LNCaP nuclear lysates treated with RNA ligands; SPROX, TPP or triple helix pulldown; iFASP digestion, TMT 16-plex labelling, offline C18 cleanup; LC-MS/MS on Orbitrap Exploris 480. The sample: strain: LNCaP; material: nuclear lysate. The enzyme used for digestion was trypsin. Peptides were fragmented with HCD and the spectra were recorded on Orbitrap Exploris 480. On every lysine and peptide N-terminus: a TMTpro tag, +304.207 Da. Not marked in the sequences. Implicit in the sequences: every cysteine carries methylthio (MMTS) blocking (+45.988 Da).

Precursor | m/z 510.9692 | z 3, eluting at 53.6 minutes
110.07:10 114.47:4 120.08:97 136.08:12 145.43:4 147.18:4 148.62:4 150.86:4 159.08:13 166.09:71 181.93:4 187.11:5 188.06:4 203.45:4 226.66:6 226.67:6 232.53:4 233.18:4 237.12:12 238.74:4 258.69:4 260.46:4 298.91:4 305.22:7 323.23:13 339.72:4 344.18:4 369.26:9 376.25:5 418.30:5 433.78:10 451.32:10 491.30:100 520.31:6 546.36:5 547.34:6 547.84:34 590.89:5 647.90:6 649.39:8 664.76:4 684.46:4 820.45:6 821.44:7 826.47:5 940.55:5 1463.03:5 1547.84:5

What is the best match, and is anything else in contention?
{"KEDLISAF": 0.99}

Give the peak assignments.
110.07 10 ?
114.47 4 ?
120.08 97 imm. F
136.08 12 ?
145.43 4 ?
147.18 4 ?
148.62 4 ?
150.86 4 ?
159.08 13 internal-SA
166.09 71 y_1
181.93 4 ?
187.11 5 ?
188.06 4 ?
203.45 4 ?
226.66 6 ?
226.67 6 ?
232.53 4 ?
233.18 4 ?
237.12 12 y_2
238.74 4 ?
258.69 4 ?
260.46 4 ?
298.91 4 ?
305.22 7 tag ion
323.23 13 ?
339.72 4 ?
344.18 4 ?
369.26 9 b_1^2
376.25 5 ?
418.30 5 ?
433.78 10 b_2^2
451.32 10 ?
491.30 100 b_3^2
520.31 6 ?
546.36 5 ?
547.34 6 ?
547.84 34 b_4^2
590.89 5 ?
647.90 6 b_6^2
649.39 8 ?
664.76 4 ?
684.46 4 ?
820.45 6 ?
821.44 7 ?
826.47 5 ?
940.55 5 ?
1463.03 5 ?
1547.84 5 ?

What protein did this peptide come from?
Ribosome maturation protein SBDS (SBDS, Q9Y3A5), residues 68 to 75.

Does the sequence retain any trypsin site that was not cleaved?
missed=1; after K1.

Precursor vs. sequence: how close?
A theoretical m/z of 510.9723 puts the error at -6.0 ppm.

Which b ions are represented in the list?
b1, b2, b3, b4 and b6.